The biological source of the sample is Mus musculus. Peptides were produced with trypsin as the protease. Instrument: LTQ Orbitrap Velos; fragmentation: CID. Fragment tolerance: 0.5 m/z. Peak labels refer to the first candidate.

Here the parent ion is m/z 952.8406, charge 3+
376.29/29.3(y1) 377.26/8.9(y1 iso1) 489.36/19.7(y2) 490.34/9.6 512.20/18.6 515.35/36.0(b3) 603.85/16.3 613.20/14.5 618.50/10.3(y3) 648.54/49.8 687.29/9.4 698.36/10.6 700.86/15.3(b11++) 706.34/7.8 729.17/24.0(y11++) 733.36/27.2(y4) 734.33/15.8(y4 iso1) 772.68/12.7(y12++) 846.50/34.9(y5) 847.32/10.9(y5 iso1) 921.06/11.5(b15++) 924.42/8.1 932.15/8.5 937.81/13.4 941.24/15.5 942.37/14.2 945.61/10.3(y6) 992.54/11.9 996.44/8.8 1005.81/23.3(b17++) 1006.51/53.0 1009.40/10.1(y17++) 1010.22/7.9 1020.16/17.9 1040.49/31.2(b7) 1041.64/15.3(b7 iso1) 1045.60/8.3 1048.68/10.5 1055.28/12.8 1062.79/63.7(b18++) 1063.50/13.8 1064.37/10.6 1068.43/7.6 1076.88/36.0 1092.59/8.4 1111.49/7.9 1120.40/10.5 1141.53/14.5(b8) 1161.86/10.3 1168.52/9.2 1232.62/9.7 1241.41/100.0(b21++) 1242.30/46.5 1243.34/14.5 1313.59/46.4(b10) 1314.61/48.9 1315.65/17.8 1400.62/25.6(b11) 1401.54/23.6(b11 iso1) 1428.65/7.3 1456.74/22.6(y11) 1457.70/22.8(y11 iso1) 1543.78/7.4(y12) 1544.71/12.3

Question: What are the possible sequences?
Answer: [+229.1629]-GEVPC[+125.0477]TVTTASPLDDAVLS[+27.9949]ELK[+229.1629] (confidence 0.90)